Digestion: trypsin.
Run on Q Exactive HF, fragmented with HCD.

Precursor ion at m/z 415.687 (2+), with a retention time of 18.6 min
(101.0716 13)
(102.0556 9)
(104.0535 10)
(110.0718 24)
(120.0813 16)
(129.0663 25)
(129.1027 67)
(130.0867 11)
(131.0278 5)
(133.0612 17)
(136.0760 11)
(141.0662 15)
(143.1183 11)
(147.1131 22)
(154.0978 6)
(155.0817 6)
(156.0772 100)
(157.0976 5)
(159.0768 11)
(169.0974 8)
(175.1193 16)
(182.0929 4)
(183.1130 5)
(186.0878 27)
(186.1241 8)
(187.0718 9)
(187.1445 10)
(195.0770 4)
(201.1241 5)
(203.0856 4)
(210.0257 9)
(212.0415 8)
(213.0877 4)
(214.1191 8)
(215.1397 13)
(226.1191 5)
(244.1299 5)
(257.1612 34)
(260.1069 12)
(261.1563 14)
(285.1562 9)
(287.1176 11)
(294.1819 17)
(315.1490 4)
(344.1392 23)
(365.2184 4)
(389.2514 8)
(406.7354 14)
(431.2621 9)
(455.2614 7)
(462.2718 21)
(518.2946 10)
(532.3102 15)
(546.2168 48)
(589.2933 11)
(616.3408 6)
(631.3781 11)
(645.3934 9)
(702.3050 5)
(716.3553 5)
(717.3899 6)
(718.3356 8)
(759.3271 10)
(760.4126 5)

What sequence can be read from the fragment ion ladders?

The 2+ precursor at m/z 415.687 corresponds to a neutral mass of 829.359 Da.

y series, C-terminal end first, starting from the mass of water plus a proton (19.018):
y1 156.0772: +137.0594 = H
y2 287.1176: +131.0404 = M
y3 344.1392: +57.0216 = G
y5 546.2168: +202.0776 = possibly A + M, or D + S, or T + T (order not shown)
y(n) 702.3050: +156.0882 = possibly R, or G + V (order not shown)
y(n) 759.3271: +57.0221 = G
MH+ exceeds the last y ion by 71.04, corresponding to A

Beginning at a proton (1.007), read the b ions from the N-terminus:
b(n) 129.0663: +128.0590 = possibly Q, or A + G (order not shown)
b(n) 186.0878: +57.0215 = G
b(n) 285.1562: +99.0684 = V

What the steps support is AGGV(202.0776 Da)GMH; they leave the rest open.

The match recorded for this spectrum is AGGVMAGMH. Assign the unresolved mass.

202.0776: MA, 202.078 by calculation
Whole peptide: calculated 829.357 Da, measured 829.359.

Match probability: 0.99
Fragment annotation: y1 (156.08), y2 (287.12), y3 (344.14), y5 (546.22), y7 (702.31), y8 (759.33), b2 (129.07), b3 (186.09), b4 (285.16), a2 (101.07), a4 (257.16), int GGV (214.12), int MAG (260.11), imm(M) (104.05), imm(H) (110.07)